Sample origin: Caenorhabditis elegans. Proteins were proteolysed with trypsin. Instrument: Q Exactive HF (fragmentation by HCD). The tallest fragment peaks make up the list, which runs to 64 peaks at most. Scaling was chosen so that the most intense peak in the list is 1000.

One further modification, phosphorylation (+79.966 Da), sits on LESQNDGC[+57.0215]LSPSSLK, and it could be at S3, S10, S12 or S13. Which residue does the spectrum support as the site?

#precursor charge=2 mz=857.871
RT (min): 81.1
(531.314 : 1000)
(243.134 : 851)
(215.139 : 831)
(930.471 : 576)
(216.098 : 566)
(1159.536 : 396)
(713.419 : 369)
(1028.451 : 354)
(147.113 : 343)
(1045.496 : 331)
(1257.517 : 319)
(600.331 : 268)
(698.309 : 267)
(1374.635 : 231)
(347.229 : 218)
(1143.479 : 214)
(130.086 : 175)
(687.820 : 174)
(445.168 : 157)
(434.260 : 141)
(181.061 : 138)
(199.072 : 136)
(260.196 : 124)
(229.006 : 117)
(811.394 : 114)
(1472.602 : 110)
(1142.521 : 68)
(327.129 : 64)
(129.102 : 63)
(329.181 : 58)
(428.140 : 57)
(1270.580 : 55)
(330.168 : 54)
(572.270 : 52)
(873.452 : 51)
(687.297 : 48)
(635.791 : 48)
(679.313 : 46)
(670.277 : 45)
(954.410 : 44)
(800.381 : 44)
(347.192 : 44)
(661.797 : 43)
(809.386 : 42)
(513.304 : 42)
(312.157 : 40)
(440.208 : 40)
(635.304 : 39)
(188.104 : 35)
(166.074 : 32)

S10, not S12, is consistent with y4 at 434.260 and y5 at 531.314. S10 fits y3 at 347.229, y4 at 434.260 and y5 at 531.314; the alternative, S13, fails to. Ion evidence (y6 at 698.309, y9 at 1028.451 and y11 at 1257.517) fits S10, not S3. Result: site S10, LESQNDGC[+57.0215]LS[+79.9663]PSSLK.

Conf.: 99%
Fragment ions: 147.113 = y1; 260.196 = y2; 347.229 = y3; 434.260 = y4; 531.314 = y5; 698.309 = y6; 811.394 = y7; 1028.451 = y9; 1143.479 = y10; 1257.517 = y11; 1472.602 = y13; 243.134 = b2; 330.168 = b3; 572.270 = b5; 687.297 = b6; 129.102 = y1-H2O; 130.086 = y1-NH3; 513.304 = y5-H2O; 600.331 = y6-H3PO4; 713.419 = y7-H3PO4; 873.452 = y8-H3PO4; 954.410 = y8-NH3; 930.471 = y9-H3PO4; 1045.496 = y10-H3PO4; 1159.536 = y11-H3PO4; 1374.635 = y13-H3PO4; 687.820 = y13-H3PO4++; 312.157 = b3-H2O; 440.208 = b4-H2O; 670.277 = b6-NH3; 215.139 = a2; 188.104 = SQ-CO internal; 216.098 = SQ internal; 445.168 = SQND internal